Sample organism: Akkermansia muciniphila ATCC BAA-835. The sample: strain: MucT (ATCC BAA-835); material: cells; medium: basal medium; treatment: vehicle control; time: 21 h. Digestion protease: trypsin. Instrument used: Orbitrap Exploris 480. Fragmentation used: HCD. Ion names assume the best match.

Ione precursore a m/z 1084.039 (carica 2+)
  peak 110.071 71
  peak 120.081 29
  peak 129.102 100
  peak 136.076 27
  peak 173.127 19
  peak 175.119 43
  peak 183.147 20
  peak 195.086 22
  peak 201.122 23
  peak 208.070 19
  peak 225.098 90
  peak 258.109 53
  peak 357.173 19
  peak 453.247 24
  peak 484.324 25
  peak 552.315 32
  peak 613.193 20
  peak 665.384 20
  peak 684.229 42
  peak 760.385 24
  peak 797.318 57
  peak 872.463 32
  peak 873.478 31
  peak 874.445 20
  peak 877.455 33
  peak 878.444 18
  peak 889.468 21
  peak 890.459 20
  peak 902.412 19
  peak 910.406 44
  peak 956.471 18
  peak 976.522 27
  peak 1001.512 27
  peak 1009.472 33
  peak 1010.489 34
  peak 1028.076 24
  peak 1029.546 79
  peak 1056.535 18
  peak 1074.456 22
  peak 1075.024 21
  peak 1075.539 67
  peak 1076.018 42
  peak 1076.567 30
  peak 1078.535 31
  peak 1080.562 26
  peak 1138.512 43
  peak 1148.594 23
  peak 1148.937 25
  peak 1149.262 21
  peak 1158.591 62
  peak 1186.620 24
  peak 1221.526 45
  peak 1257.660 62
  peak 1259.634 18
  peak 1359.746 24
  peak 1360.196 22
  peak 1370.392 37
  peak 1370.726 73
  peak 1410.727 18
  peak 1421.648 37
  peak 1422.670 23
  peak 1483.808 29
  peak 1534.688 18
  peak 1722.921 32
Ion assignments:
m/z 175.12: y1
m/z 1029.55: y10
m/z 1158.59: y11
m/z 1257.66: y12
m/z 1370.73: y13
m/z 1483.81: y14
m/z 195.09: b2
m/z 613.19: b6
m/z 684.23: b7
m/z 797.32: b8
m/z 910.41: b9
m/z 1009.47: b10
m/z 1138.51: b11
m/z 1075.02: prec-H2O++
m/z 1075.54: prec-NH3++
m/z 110.07: immonium H
Candidate: HGDECAALLVEPLLQGSAGMR
How sure: fairly confident, 90%
Other contenders: none
Modifications: none
Calculated mass: 2166.0562 Da
Share of listed intensity explained: 36%
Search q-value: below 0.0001
Precursor neutral mass: 2166.063 Da
Residues whose order the peaks leave open: H1-G2, D3-A6, P12-M20